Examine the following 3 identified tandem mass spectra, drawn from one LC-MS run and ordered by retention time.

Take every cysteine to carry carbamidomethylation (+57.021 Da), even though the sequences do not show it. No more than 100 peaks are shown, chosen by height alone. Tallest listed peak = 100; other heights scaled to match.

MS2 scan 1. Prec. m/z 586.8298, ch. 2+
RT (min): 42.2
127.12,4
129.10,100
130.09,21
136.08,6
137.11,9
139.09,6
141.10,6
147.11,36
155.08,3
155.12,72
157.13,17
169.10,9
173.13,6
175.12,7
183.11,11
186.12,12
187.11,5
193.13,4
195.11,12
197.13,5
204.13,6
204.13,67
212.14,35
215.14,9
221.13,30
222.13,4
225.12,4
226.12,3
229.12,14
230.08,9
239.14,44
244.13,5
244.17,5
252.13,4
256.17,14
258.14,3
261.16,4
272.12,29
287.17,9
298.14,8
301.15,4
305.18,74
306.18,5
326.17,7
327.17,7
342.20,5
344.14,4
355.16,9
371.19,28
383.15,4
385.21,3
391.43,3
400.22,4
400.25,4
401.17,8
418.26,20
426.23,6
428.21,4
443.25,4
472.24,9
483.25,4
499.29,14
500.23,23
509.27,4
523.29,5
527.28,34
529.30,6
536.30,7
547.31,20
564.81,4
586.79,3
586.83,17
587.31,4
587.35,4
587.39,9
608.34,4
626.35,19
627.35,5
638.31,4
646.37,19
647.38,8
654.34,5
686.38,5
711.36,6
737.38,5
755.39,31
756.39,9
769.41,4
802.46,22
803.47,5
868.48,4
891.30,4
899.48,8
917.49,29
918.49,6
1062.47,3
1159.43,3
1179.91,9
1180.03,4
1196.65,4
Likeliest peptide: [Delta:H(2)C(2)]-TKDGVVEITGK
Chance of being right: 90%
Other candidates: none
Peak assignments:
m/z 129.10: y1-H2O
m/z 130.09: y1-NH3
m/z 147.11: y1
m/z 186.12: y2-H2O
m/z 187.11: y2-NH3
m/z 197.13: IT-H2O internal
m/z 204.13: y2
m/z 215.14: IT internal
m/z 229.12: VE internal
m/z 239.14: b2-NH3
m/z 244.13: KD internal
m/z 256.17: b2
m/z 272.12: DGV internal
m/z 287.17: y3-H2O
m/z 301.15: KDG internal
m/z 305.18: y3
m/z 306.18: y3 M+1
m/z 342.20: VEI internal
m/z 371.19: b3
m/z 385.21: GVVE internal
m/z 400.25: y4-H2O
m/z 418.26: y4
m/z 428.21: b4
m/z 443.25: VEIT internal
m/z 499.29: a5
m/z 509.27: b5-H2O
m/z 523.29: y10++
m/z 527.28: b5
m/z 529.30: y5-H2O
m/z 547.31: y5
m/z 586.83: parent++
m/z 608.34: b6-H2O
m/z 626.35: b6
m/z 627.35: b6 M+1
m/z 646.37: y6
m/z 647.38: y6 M+1
m/z 737.38: b7-H2O
m/z 755.39: b7
m/z 756.39: b7 M+1
m/z 802.46: y8
m/z 803.47: y8 M+1
m/z 868.48: b8
m/z 899.48: y9-H2O
m/z 917.49: y9
m/z 918.49: y9 M+1

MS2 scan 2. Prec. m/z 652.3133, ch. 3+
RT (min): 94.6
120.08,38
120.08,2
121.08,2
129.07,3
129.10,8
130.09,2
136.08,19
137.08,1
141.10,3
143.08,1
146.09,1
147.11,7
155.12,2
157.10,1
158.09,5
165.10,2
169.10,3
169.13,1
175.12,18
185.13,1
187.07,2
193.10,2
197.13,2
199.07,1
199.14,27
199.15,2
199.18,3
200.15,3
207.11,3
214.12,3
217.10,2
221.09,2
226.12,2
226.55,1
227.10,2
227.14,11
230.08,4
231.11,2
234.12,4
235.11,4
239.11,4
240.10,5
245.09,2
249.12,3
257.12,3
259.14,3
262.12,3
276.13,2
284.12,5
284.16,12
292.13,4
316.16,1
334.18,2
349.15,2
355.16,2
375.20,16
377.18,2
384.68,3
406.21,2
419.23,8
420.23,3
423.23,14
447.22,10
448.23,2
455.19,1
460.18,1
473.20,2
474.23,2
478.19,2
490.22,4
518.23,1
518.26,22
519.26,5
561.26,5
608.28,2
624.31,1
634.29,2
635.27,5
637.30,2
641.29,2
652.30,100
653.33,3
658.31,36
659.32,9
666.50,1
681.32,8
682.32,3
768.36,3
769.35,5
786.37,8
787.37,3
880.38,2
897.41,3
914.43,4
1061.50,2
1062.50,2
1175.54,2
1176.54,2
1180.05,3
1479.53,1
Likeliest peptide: [Delta:H(2)C(2)]-SLGYAYVNFQQPADAER
Chance of being right: 90%
Other candidates: none
Peak assignments:
m/z 120.08: imm. F
m/z 121.08: imm. F M+1
m/z 136.08: imm. Y
m/z 137.08: imm. Y M+1
m/z 141.10: PA-CO internal
m/z 158.09: y1-NH3
m/z 169.10: PA internal
m/z 175.12: y1
m/z 187.07: AD internal
m/z 193.10: GY-CO internal
m/z 199.14: a2
m/z 200.15: a2 M+1
m/z 207.11: YA-CO internal
m/z 214.12: VN internal
m/z 221.09: GY internal
m/z 226.12: QP internal
m/z 227.14: b2
m/z 234.12: NF-CO internal
m/z 235.11: YA internal
m/z 257.12: QQ internal
m/z 262.12: NF internal
m/z 276.13: FQ internal
m/z 284.12: PAD internal
m/z 284.16: b3
m/z 292.13: GYA internal
m/z 334.18: LGY internal
m/z 355.16: PADA internal
m/z 375.20: y3
m/z 377.18: YVN internal
m/z 384.68: y7-H2O++
m/z 419.23: a4
m/z 420.23: a4 M+1
m/z 447.22: b4
m/z 448.23: b4 M+1
m/z 455.19: GYAY internal
m/z 473.20: y4-NH3
m/z 490.22: y4
m/z 518.26: b5
m/z 519.26: b5 M+1
m/z 561.26: y5
m/z 641.29: y6-NH3
m/z 653.33: a6
m/z 658.31: y6
m/z 659.32: y6 M+1
m/z 681.32: b6
m/z 682.32: b6 M+1
m/z 768.36: y7-H2O
m/z 769.35: y7-NH3
m/z 786.37: y7
m/z 787.37: y7 M+1
m/z 897.41: y8-NH3
m/z 914.43: y8
m/z 1061.50: y9
m/z 1062.50: y9 M+1
m/z 1175.54: y10
m/z 1176.54: y10 M+1

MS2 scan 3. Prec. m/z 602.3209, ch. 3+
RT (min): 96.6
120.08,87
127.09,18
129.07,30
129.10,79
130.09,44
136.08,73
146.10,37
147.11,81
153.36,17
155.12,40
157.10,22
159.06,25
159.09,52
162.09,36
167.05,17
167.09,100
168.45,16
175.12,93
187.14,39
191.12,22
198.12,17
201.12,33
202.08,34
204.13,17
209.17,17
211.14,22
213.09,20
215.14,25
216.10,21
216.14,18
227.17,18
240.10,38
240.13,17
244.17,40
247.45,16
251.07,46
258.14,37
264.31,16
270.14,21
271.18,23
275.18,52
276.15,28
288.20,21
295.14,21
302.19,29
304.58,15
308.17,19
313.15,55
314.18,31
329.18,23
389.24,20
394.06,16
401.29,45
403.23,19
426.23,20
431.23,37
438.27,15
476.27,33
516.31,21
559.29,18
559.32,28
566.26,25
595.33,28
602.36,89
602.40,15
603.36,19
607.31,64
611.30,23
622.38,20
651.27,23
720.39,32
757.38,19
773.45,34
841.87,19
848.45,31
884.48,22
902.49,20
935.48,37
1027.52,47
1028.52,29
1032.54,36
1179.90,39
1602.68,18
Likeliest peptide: [Delta:H(2)C(2)]-FKEQLTPSQIMSLEK
Chance of being right: 85%
Other candidates: none
Peak assignments:
m/z 120.08: imm. F
m/z 129.10: y1-H2O
m/z 130.09: y1-NH3
m/z 146.10: a1
m/z 147.11: y1
m/z 258.14: y2-H2O
m/z 276.15: y2
m/z 295.14: PSQ-H2O internal
m/z 302.19: b2
m/z 313.15: PSQ internal
m/z 329.18: SQI internal
m/z 389.24: y3
m/z 403.23: a3
m/z 426.23: PSQI internal
m/z 431.23: b3
m/z 476.27: y4
m/z 559.29: b4
m/z 607.31: y5
m/z 720.39: y6
m/z 848.45: y7
m/z 935.48: y8
m/z 1032.54: y9

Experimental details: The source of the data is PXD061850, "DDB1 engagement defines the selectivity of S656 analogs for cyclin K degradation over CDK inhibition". In terms of species, the sample is from Homo sapiens. Sample conditions: strain: OCI-AML5; material: cells. Proteolytic enzyme: trypsin. Instrument and fragmentation method: Q Exactive HF, HCD.